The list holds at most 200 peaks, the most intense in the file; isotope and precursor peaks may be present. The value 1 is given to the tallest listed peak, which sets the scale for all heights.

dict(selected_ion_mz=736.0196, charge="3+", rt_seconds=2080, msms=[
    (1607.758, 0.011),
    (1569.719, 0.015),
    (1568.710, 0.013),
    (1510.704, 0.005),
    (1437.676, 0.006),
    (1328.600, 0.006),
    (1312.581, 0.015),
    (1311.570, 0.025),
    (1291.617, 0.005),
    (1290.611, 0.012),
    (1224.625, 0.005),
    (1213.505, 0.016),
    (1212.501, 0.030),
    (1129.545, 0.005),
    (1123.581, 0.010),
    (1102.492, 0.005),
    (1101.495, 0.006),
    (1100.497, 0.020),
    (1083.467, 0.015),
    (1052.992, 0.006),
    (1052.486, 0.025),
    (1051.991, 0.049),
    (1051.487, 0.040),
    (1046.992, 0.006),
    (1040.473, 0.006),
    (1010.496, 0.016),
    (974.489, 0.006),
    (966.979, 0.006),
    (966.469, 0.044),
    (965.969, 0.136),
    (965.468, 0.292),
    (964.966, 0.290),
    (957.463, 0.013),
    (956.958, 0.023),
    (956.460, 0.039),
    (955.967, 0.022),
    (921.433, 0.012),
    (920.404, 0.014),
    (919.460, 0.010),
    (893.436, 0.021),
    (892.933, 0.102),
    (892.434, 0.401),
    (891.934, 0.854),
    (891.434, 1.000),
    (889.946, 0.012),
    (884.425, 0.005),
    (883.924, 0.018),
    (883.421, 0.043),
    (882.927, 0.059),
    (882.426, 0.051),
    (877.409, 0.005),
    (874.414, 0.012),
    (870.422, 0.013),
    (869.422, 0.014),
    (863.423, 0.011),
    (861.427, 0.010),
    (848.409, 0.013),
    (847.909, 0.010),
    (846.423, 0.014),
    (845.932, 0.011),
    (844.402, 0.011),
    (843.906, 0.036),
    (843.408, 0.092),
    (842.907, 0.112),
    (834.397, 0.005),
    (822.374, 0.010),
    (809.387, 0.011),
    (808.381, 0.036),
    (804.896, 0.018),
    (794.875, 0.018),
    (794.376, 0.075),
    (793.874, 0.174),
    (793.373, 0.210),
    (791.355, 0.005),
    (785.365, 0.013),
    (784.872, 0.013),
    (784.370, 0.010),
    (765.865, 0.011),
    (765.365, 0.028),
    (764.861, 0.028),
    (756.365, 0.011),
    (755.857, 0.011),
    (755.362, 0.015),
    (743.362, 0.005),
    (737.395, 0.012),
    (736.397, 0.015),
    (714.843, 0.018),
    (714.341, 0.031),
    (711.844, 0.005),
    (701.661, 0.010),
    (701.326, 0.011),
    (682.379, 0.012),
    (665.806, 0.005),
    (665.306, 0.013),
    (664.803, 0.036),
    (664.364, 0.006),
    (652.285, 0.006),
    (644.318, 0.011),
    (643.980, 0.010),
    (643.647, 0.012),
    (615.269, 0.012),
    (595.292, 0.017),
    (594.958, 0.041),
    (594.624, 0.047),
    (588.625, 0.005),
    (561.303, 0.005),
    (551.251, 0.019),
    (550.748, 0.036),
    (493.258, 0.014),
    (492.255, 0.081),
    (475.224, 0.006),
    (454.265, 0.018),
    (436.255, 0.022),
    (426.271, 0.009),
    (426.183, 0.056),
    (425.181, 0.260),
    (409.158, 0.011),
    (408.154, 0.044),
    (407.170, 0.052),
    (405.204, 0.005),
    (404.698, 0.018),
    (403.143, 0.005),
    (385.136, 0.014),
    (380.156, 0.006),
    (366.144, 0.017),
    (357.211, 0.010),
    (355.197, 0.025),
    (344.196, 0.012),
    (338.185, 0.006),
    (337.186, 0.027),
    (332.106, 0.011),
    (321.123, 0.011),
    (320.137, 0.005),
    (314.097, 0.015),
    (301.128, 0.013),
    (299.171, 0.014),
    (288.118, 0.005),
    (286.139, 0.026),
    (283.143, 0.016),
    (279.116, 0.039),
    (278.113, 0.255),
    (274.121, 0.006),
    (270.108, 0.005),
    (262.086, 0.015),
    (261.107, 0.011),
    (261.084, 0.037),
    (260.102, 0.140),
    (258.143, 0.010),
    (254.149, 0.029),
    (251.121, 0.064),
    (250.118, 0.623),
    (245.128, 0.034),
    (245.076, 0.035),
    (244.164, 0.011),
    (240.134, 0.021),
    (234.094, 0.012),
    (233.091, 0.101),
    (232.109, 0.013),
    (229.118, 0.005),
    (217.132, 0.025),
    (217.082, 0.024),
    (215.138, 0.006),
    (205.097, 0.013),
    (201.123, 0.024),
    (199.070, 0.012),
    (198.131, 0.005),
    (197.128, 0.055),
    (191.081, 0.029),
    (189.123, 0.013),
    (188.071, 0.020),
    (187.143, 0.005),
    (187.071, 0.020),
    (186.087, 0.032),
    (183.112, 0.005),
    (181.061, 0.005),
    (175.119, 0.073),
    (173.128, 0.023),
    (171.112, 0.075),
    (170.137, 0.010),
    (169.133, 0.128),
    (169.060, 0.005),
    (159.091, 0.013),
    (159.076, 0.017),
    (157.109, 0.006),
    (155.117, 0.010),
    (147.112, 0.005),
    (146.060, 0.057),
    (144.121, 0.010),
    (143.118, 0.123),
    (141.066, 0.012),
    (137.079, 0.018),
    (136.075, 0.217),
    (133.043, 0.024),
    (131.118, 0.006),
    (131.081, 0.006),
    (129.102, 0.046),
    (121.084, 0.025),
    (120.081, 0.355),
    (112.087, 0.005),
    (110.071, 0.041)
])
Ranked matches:
  NYFPVGTVVEYEC[Carbamidomethyl]RPGYR | near certain, 99%
PTMs: carbamidomethylation on C13; Chemical formula: C100H144N26O29S; Intensity explained: 83%; Taxon: Homo sapiens; Precursor neutral mass: 2205.037 Da
Fragment annotation: 175.119 (y(1)) | 338.185 (y(2)) | 492.255 (y(4)) | 808.381 (y(6)) | 404.698 (y(6) 2+) | 1100.497 (y(8)) | 550.748 (y(8) 2+) | 615.269 (y(9) 2+) | 1328.600 (y(10)) | 664.803 (y(10) 2+) | 714.341 (y(11) 2+) | 764.861 (y(12) 2+) | 793.373 (y(13) 2+) | 842.907 (y(14) 2+) | 891.434 (y(15) 2+) | 594.624 (y(15) 3+) | 964.966 (y(16) 2+) | 643.647 (y(16) 3+) | 278.113 (b(2)) | 425.181 (b(3)) | 157.109 (y(1)-H2O) | 475.224 (y(4)-NH3) | 791.355 (y(6)-NH3) | 920.404 (y(7)-NH3) | 1083.467 (y(8)-NH3) | 1212.501 (y(9)-NH3) | 1311.570 (y(10)-NH3) | 1510.704 (y(12)-H2O) | 1568.710 (y(13)-NH3) | 784.370 (y(13)-H2O 2+) | 834.397 (y(14)-NH3 2+) | 882.426 (y(15)-H2O 2+) | 955.967 (y(16)-H2O 2+) | 956.460 (y(16)-NH3 2+) | 260.102 (b(2)-H2O) | 261.084 (b(2)-NH3) | 407.170 (b(3)-H2O) | 408.154 (b(3)-NH3) | 250.118 (a(2)) | 131.081 (internal-GT-CO) | 141.066 (internal-GT-H2O) | 159.076 (internal-GT) | 169.133 (internal-PV-CO) | 173.128 (internal-TV-CO) | 183.112 (internal-TV-H2O) | 197.128 (internal-PV) | 201.123 (internal-TV) | 217.132 (internal-FP-CO) | 229.118 (internal-VE) | 240.134 (internal-VGT-H2O) | 245.128 (internal-FP) | 254.149 (internal-PVG) | 258.143 (internal-VGT) | 344.196 (internal-FPV) | 355.197 (internal-PVGT) | 357.211 (internal-VGTV) | 454.265 (internal-PVGTV) | 112.087 (imm. R-NH3) | 120.081 (imm. F) | 133.043 (imm. C(cam)) | 136.075 (imm. Y) | 121.084 (imm. F M+1) | 137.079 (imm. Y M+1) | 170.137 (internal-PV-CO M+1) | 198.131 (internal-PV M+1) | 251.121 (a(2) M+1) | 261.107 (b(2)-H2O M+1) | 262.086 (b(2)-NH3 M+1) | 279.116 (b(2) M+1) | 409.158 (b(3)-NH3 M+1) | 426.183 (b(3) M+1) | 493.258 (y(4) M+1) | 551.251 (y(8) 2+ M+1) | 594.958 (y(15) 3+ M+1) | 595.292 (y(15) 3+ M+2) | 643.980 (y(16) 3+ M+1) | 644.318 (y(16) 3+ M+2) | 665.306 (y(10) 2+ M+1) | 665.806 (y(10) 2+ M+2) | 714.843 (y(11) 2+ M+1) | 765.365 (y(12) 2+ M+1) | 765.865 (y(12) 2+ M+2) | 784.872 (y(13)-H2O 2+ M+1) | 793.874 (y(13) 2+ M+1) | 794.376 (y(13) 2+ M+2) | 794.875 (y(13) 2+ M+3) | 809.387 (y(6) M+1) | 843.408 (y(14) 2+ M+1) | 843.906 (y(14) 2+ M+2) | 844.402 (y(14) 2+ M+3) | 882.927 (y(15)-H2O 2+ M+1) | 883.421 (y(15)-H2O 2+ M+2) | 883.924 (y(15)-H2O 2+ M+3) | 891.934 (y(15) 2+ M+1) | 892.434 (y(15) 2+ M+2) | 892.933 (y(15) 2+ M+3) | 956.958 (y(16)-NH3 2+ M+1) | 957.463 (y(16)-NH3 2+ M+2) | 965.468 (y(16) 2+ M+1) | 965.969 (y(16) 2+ M+2) | 966.469 (y(16) 2+ M+3) | 1101.495 (y(8) M+1) | 1102.492 (y(8) M+2) | 1213.505 (y(9)-NH3 M+1) | 1312.581 (y(10)-NH3 M+1) | 1569.719 (y(13)-NH3 M+1)

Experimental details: In terms of species, the sample is from Homo sapiens. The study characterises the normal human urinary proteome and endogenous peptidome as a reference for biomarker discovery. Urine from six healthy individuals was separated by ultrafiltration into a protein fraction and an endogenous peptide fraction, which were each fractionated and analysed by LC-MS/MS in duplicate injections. The sample: material: urine; clinical group: healthy; extract: protein fraction (ultrafiltration retentate, digested); fraction: fraction 6; method: LC-MS/MS, Q Exactive. Fragmentation by HCD.